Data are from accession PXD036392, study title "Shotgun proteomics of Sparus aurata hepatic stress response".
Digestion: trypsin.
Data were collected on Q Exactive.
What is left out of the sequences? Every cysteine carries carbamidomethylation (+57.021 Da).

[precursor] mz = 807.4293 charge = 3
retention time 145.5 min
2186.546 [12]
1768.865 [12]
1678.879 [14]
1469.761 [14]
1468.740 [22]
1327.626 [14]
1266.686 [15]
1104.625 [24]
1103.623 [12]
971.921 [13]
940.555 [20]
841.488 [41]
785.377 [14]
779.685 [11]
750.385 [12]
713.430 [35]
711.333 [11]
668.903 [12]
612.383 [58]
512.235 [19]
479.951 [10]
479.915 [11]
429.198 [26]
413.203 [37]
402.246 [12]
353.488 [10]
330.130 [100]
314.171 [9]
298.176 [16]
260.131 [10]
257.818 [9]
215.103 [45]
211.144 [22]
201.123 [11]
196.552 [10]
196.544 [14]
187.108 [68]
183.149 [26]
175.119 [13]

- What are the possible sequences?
  DVDVLSLPLSDYYVQTPIVQR, high

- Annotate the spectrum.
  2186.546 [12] [none]
1768.865 [12] [none]
1678.879 [14] [y14]
1469.761 [14] [none]
1468.740 [22] [y12]
1327.626 [14] [none]
1266.686 [15] [y10]
1104.625 [24] [none]
1103.623 [12] [y9]
971.921 [13] [none]
940.555 [20] [y8]
841.488 [41] [y7]
785.377 [14] [none]
779.685 [11] [none]
750.385 [12] [none]
713.430 [35] [y6]
711.333 [11] [none]
668.903 [12] [none]
612.383 [58] [y5]
512.235 [19] [none]
479.951 [10] [none]
479.915 [11] [none]
429.198 [26] [b4]
413.203 [37] [int(PLSD)]
402.246 [12] [y3]
353.488 [10] [none]
330.130 [100] [b3]
314.171 [9] [int(VDV)]
298.176 [16] [int(SLP)]
260.131 [10] [none]
257.818 [9] [none]
215.103 [45] [b2]
211.144 [22] [int(LP)]
201.123 [11] [int(LS)]
196.552 [10] [none]
196.544 [14] [none]
187.108 [68] [a2]
183.149 [26] [int(LP-CO)]
175.119 [13] [y1]

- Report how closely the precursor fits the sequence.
  Compared with the calculated m/z (807.4284), the error amounts to +1.1 ppm.

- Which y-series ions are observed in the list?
  y1, y3, y5, y6, y7, y8, y9, y10, y12 and y14.

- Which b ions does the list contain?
  b2, b3 and b4.